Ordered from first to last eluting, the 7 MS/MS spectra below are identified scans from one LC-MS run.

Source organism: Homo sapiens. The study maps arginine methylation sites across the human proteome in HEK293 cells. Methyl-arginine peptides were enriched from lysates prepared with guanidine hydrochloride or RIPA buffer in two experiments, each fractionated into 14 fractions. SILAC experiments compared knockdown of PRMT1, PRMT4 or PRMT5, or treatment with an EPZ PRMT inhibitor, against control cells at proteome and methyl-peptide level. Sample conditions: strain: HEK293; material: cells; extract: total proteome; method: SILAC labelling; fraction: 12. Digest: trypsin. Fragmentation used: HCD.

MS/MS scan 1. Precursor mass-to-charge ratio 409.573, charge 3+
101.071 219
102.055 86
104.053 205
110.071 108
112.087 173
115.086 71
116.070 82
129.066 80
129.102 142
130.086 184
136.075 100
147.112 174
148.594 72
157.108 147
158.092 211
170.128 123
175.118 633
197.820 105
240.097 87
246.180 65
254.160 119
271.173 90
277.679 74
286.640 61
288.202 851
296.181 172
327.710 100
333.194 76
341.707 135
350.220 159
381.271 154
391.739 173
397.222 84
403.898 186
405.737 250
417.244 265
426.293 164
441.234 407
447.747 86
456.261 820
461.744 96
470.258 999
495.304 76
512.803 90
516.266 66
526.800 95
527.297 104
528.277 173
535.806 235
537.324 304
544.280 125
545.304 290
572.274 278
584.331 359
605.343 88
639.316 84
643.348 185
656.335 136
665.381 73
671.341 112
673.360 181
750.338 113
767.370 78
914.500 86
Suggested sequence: RRLQQQELR
Conf.: confident, 99%
Theoretical neutral mass: 1225.7004 Da
Protein: Kinesin-like protein KIF2A (KIF2A, O00139)
Taxon: Homo sapiens
Matched peaks: 101.071 (imm Q), 102.055 (imm E), 112.087 (imm R-NH3), 148.594 (b_2-NH3++), 157.108 (b_2++), 158.092 (y_1-NH3+), 175.118 (y_1+), 271.173 (y_2-NH3+), 277.679 (b_4++), 288.202 (y_2+), 296.181 (b_2-NH3+), 333.194 (b_5-NH3++), 341.707 (b_5++), 397.222 (b_6-NH3++), 403.898 (parent-NH3+++), 405.737 (b_6++), 417.244 (y_3+), 426.293 (b_3+), 461.744 (b_7-NH3++), 470.258 (b_7++), 526.800 (b_8++), 527.297 (y_4-H2O+), 528.277 (y_4-NH3+), 535.806 (y_8++), 537.324 (b_4-NH3+), 545.304 (y_4+), 656.335 (y_5-NH3+), 665.381 (b_5-NH3+), 673.360 (y_5+), 914.500 (y_7+)

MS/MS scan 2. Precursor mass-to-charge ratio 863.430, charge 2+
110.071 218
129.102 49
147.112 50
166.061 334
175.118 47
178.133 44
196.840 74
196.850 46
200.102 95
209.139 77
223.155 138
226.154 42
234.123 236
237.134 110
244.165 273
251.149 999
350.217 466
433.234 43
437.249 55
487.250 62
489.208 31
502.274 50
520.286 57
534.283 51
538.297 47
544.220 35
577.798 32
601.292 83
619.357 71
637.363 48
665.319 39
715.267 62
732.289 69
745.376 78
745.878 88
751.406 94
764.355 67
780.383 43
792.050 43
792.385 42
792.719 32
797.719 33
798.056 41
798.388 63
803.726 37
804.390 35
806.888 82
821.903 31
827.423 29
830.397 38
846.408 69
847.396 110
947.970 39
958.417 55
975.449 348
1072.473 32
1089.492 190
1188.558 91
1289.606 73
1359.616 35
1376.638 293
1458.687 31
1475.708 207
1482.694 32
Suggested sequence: IHVSTVNPNYNGGEPK
Conf.: confident, 99%
Theoretical neutral mass: 1724.8482 Da
Protein: Homeobox protein Hox-C4 (HOXC4, P09017)
Taxon: Homo sapiens
Matched peaks: 110.071 (imm H), 129.102 (y_1-H2O+), 147.112 (y_1+), 209.139 (internal HV-CO), 223.155 (a_2+), 226.154 (y_2-H2O+), 237.134 (internal HV), 244.165 (y_2+), 251.149 (b_2+), 350.217 (b_3+), 437.249 (b_4+), 487.250 (y_5+), 489.208 (internal NPNY), 520.286 (b_5-H2O+), 538.297 (b_5+), 601.292 (y_6+), 619.357 (b_6-H2O+), 637.363 (b_6+), 751.406 (b_7+), 764.355 (y_7+), 806.888 (y_15++), 958.417 (y_9-NH3+), 975.449 (y_9+), 1072.473 (y_10-NH3+), 1089.492 (y_10+), 1188.558 (y_11+), 1289.606 (y_12+), 1359.616 (y_13-NH3+), 1376.638 (y_13+), 1458.687 (y_14-NH3+), 1475.708 (y_14+), 1482.694 (b_14+)

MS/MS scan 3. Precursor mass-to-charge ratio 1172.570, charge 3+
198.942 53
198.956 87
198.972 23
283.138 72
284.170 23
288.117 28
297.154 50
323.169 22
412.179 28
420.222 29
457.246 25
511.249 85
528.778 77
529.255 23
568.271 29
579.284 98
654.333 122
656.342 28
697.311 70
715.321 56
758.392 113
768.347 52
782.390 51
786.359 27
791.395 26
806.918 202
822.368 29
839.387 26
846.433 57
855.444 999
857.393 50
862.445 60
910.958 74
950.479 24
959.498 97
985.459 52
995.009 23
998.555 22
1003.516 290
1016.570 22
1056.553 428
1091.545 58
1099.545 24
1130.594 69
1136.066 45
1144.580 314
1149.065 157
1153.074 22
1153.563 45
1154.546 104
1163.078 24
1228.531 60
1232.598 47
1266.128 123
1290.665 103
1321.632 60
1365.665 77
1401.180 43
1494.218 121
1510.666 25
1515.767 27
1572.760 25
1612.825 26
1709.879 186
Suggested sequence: AATEGVGEAAQGGEPGQPAQPPPQPHPPPPQQQHK
Conf.: fairly confident, 90%
Theoretical neutral mass: 3514.6978 Da
Protein: Protein farnesyltransferase/geranylgeranyltransferase type-1 subunit alpha (FNTA, P49354)
Taxon: Homo sapiens
Matched peaks: 283.138 (internal PGQ), 284.170 (y_2+), 288.117 (internal TEG), 297.154 (internal QPA), 323.169 (internal QPP), 412.179 (b_5-H2O+), 420.222 (internal QPPP), 511.249 (b_6-H2O+), 528.778 (y_9++), 529.255 (b_6+), 568.271 (b_7-H2O+), 579.284 (internal PPQQQ), 654.333 (internal PPPQPH), 697.311 (b_8-H2O+), 715.321 (b_8+), 758.392 (y_13++), 768.347 (b_9-H2O+), 786.359 (b_9+), 806.918 (y_14++), 839.387 (b_10-H2O+), 855.444 (y_15++), 857.393 (b_10+), 862.445 (y_7+), 910.958 (y_16-NH3++), 959.498 (y_8+), 985.459 (b_11+), 995.009 (y_18-NH3++), 1003.516 (y_18++), 1056.553 (y_9+), 1136.066 (y_21-NH3++), 1144.580 (y_21++), 1228.531 (b_14+), 1266.128 (y_24++), 1290.665 (y_11+), 1321.632 (y_25-NH3++), 1365.665 (y_26++), 1401.180 (y_27++), 1494.218 (y_29++), 1510.666 (b_17+), 1515.767 (y_13+), 1612.825 (y_14+), 1709.879 (y_15+)

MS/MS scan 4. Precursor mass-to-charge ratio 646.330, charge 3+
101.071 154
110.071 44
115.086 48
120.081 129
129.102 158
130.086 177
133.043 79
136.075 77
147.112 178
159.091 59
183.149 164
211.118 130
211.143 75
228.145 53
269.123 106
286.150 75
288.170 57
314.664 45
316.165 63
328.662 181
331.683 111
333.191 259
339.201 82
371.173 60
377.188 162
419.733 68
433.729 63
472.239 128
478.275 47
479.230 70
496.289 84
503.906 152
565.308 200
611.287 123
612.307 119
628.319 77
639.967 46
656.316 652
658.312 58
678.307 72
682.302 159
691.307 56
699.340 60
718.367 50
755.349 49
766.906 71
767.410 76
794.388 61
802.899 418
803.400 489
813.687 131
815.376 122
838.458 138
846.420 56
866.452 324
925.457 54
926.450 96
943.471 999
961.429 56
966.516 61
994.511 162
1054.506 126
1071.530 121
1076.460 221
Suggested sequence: ERPLC[Carbamidomethyl]PLQPQNRDWK
Conf.: confident, 99%
Theoretical neutral mass: 1935.9737 Da
Protein: Clustered mitochondria protein homolog (CLUH, O75153)
Taxon: Homo sapiens
Matched peaks: 101.071 (imm Q), 129.102 (y_1-H2O+), 130.086 (y_1-NH3+), 133.043 (imm C(cam)), 147.112 (y_1+), 159.091 (imm W), 183.149 (internal PL-CO), 211.143 (internal PL), 269.123 (b_2-NH3+), 286.150 (b_2+), 316.165 (y_2-NH3+), 328.662 (b_5++), 333.191 (y_2+), 339.201 (internal PLQ), 371.173 (internal PLC[Carbamidomethyl]), 377.188 (b_6++), 433.729 (b_7++), 472.239 (y_7++), 478.275 (b_4-H2O+), 496.289 (b_4+), 611.287 (internal PQNRD), 628.319 (a_5+), 656.316 (b_5+), 718.367 (y_5+), 794.388 (b_13-NH3++), 802.899 (b_13++), 803.400 (b_13++ M+1), 838.458 (a_7+), 846.420 (y_6+), 866.452 (b_7+), 925.457 (y_7-H2O+), 926.450 (y_7-NH3+), 943.471 (y_7+), 966.516 (a_8+), 994.511 (b_8+), 1054.506 (y_8-NH3+), 1071.530 (y_8+)
Likely co-fragmented peptide: ARPATDSFDDYPPRRGDDSFGDK, 4+, precursor 647.04. Ions: 228.145 (b_2+), 612.307 (b_6+), 699.340 (b_7+), 961.429 (b_9+), 1076.460 (b_10+)

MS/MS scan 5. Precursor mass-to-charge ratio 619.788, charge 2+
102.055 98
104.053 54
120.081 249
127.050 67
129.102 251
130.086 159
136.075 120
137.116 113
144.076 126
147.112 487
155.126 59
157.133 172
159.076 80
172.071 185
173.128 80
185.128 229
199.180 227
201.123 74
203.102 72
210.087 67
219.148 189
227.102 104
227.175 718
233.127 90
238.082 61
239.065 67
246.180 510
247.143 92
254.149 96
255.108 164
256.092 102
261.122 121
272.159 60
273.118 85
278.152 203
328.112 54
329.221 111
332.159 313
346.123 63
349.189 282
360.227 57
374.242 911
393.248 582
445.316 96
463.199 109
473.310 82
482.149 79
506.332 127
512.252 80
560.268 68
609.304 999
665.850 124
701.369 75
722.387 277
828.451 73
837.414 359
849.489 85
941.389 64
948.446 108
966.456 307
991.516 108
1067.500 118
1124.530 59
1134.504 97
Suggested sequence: NGTEDLPYAMK
Conf.: confident, 99%
Theoretical neutral mass: 1237.5649 Da
Protein: Sterol-4-alpha-carboxylate 3-dehydrogenase, decarboxylating (NSDHL, Q15738)
Taxon: Homo sapiens
Matched peaks: 102.055 (imm E), 104.053 (imm M), 129.102 (y_1-H2O+), 130.086 (y_1-NH3+), 136.075 (imm Y), 144.076 (a_2+), 147.112 (y_1+), 159.076 (internal GT), 172.071 (b_2+), 255.108 (b_3-H2O+), 256.092 (b_3-NH3+), 261.122 (y_2-NH3+), 273.118 (b_3+), 278.152 (y_2+), 328.112 (internal TED-H2O), 332.159 (y_3-NH3+), 346.123 (internal TED), 349.189 (y_3+), 463.199 (internal PYAM), 512.252 (y_4+), 609.304 (y_5+), 722.387 (y_6+), 837.414 (y_7+), 948.446 (y_8-H2O+), 966.456 (y_8+), 1067.500 (y_9+), 1124.530 (y_10+)

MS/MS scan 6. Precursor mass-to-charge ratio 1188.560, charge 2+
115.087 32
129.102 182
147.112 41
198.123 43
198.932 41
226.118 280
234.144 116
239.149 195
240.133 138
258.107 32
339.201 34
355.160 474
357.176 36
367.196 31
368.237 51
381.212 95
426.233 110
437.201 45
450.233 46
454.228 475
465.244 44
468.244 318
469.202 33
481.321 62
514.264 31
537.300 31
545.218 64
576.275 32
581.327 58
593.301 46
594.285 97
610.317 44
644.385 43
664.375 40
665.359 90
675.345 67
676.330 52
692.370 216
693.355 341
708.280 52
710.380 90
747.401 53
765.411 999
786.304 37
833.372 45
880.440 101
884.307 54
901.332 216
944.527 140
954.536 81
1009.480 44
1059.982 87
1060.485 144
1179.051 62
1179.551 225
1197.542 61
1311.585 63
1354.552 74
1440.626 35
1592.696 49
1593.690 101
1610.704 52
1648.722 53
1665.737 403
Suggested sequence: QKPQEVPQENGMEDPSISFSK picked at isotope +1
Conf.: fairly confident, 90%
Theoretical neutral mass: 2374.1111 Da
Protein: Nucleolar protein 56 (NOP56, O00567)
Taxon: Homo sapiens
Matched peaks: 129.102 (y_1-H2O+), 147.112 (y_1+), 198.123 (internal PQ-CO), 226.118 (internal PQ), 234.144 (y_2+), 239.149 (b_2-H2O+), 240.133 (b_2-NH3+), 258.107 (internal QE), 355.160 (internal PQE), 357.176 (internal QEV), 381.212 (y_3+), 450.233 (y_4-H2O+), 454.228 (internal PQEV), 465.244 (b_4-NH3+), 468.244 (y_4+), 469.202 (internal PQEN), 581.327 (y_5+), 593.301 (b_5-H2O+), 594.285 (b_5-NH3+), 692.370 (b_6-H2O+), 693.355 (b_6-NH3+), 710.380 (b_6+), 747.401 (y_7-H2O+), 765.411 (y_7+), 833.372 (y_15++), 880.440 (y_8+), 1009.480 (y_9+), 1059.982 (y_19++), 1060.485 (y_19++ M+1), 1179.051 (parent-H2O++), 1179.551 (parent-NH3++), 1197.542 (y_11+), 1311.585 (y_12+), 1440.626 (y_13+), 1592.696 (b_14-H2O+), 1593.690 (b_14-NH3+), 1610.704 (b_14+), 1648.722 (y_15-NH3+), 1665.737 (y_15+)

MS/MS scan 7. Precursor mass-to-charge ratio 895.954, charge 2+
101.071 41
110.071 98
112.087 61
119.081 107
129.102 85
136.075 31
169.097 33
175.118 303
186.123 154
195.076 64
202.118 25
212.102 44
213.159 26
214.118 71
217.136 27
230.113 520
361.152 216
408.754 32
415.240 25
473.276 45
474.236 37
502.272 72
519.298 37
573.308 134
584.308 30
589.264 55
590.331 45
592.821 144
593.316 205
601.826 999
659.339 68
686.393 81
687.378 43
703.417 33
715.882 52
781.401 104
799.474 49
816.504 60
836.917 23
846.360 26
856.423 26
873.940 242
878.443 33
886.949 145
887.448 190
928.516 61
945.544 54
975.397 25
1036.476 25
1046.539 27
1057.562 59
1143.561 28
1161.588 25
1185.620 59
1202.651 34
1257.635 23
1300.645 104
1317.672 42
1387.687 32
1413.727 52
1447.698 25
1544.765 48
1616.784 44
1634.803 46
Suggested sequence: TQMLDQEELLASTRR
Conf.: confident, 99%
Theoretical neutral mass: 1789.8992 Da
Protein: Kinesin-1 heavy chain (KIF5B, P33176)
Taxon: Homo sapiens
Matched peaks: 101.071 (imm Q), 112.087 (imm R-NH3), 175.118 (y_1+), 202.118 (a_2+), 212.102 (b_2-H2O+), 230.113 (b_2+), 361.152 (b_3+), 408.754 (y_7++), 415.240 (y_3-NH3+), 473.276 (y_8++), 474.236 (b_4+), 502.272 (y_4-NH3+), 519.298 (y_4+), 573.308 (y_5-NH3+), 589.264 (b_5+), 590.331 (y_5+), 592.821 (y_10-H2O++), 593.316 (y_10-NH3++), 601.826 (y_10++), 659.339 (y_11++), 686.393 (y_6-NH3+), 703.417 (y_6+), 715.882 (y_12++), 781.401 (y_13++), 799.474 (y_7-NH3+), 816.504 (y_7+), 836.917 (y_14-NH3++), 846.360 (b_7+), 886.949 (parent-H2O++), 887.448 (parent-NH3++), 928.516 (y_8-NH3+), 945.544 (y_8+), 975.397 (b_8+), 1057.562 (y_9-NH3+), 1185.620 (y_10-NH3+), 1202.651 (y_10+), 1300.645 (y_11-NH3+), 1317.672 (y_11+), 1413.727 (y_12-NH3+), 1544.765 (y_13-NH3+), 1616.784 (b_14+)